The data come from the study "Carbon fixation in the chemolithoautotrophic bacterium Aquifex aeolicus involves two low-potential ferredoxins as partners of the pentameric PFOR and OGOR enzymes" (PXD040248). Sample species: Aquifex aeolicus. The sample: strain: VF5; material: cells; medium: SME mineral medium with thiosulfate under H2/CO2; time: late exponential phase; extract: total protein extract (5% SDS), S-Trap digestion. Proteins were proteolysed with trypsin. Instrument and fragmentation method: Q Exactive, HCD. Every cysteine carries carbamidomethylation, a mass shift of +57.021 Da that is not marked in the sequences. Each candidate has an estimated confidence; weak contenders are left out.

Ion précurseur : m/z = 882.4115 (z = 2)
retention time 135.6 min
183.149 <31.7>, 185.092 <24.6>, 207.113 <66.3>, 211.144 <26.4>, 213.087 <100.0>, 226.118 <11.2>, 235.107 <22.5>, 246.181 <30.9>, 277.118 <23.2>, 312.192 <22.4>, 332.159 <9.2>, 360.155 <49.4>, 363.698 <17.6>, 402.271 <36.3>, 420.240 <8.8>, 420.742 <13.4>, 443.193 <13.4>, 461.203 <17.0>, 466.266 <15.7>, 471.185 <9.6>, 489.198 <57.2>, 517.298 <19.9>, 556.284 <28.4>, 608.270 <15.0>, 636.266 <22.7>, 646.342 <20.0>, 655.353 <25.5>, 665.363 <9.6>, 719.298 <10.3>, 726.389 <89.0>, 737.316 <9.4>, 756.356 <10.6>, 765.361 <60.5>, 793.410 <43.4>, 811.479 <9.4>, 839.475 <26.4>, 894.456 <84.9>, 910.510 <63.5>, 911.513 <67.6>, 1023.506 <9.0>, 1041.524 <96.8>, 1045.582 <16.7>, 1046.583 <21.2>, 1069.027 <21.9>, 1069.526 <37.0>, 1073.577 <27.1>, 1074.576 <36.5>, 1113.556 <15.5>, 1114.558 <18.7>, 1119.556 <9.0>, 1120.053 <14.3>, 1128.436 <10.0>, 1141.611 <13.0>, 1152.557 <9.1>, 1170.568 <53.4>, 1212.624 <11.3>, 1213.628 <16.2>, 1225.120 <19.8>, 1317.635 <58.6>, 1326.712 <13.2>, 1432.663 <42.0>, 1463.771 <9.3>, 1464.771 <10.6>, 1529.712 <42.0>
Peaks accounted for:
ion	m/z
y2	246.18
y4	402.27
y5	517.30
y6	646.34
y7	793.41
y8	894.46
y9	1041.52
y10	1170.57
y11	1317.64
y12	1432.66
y13	1529.71
y13++	765.36
b2	235.11
b3	332.16
y9-H2O	1023.51
y10-H2O	1152.56
y13-H2O++	756.36
a2	207.11
internal PDF	360.16
internal PDFE	489.20
internal PDFEF	636.27
internal PDFEFT	737.32
Candidate peptides: {"AYPDFEFTFEDGVVK": "99%"}
Modifications: none; Precursor mass error: -0.3 ppm; Bonds covered: 11 of 14; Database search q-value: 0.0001; Species: Aquifex aeolicus; Order not shown by the fragments: A1-Y2, G12-V13, V14-K15